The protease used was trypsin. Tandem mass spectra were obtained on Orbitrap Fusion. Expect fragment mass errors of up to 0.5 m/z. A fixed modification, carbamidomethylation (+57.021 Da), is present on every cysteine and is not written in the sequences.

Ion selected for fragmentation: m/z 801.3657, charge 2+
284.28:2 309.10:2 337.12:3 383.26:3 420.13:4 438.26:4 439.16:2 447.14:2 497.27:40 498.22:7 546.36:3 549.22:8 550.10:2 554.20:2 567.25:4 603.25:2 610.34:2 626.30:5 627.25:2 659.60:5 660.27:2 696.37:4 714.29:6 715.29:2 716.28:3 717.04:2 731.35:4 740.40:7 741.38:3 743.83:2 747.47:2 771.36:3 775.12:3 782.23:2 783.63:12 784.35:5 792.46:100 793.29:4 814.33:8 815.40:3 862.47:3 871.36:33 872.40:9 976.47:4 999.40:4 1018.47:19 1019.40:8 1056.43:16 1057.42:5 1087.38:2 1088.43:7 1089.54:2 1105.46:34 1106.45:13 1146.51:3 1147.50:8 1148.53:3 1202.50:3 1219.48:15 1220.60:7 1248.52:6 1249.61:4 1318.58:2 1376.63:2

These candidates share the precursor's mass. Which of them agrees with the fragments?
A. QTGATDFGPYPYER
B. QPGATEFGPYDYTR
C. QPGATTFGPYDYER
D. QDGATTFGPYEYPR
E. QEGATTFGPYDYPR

B, QPGATEFGPYDYTR.

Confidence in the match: near certain, 99%
Labelled peaks:
y3+ 439.16
y4+ 554.20
y6+ 814.33
y7+ 871.36
y8+ 1018.47
y9+ 1147.50
y10+ 1248.52
y12+ 1376.63
b7+ 731.35
b4-NH3+ 337.12
b5-NH3+ 438.26
b6-NH3+ 567.25
b7-NH3+ 714.29
b8-NH3+ 771.36
b11-NH3+ 1146.51
precursor-H2O++ 792.46
b7-NH3+ 13C 715.29
y6+ 13C 815.40
y7+ 13C 872.40
y8+ 13C 1019.40
y9+ 13C 1148.53
y10+ 13C 1249.61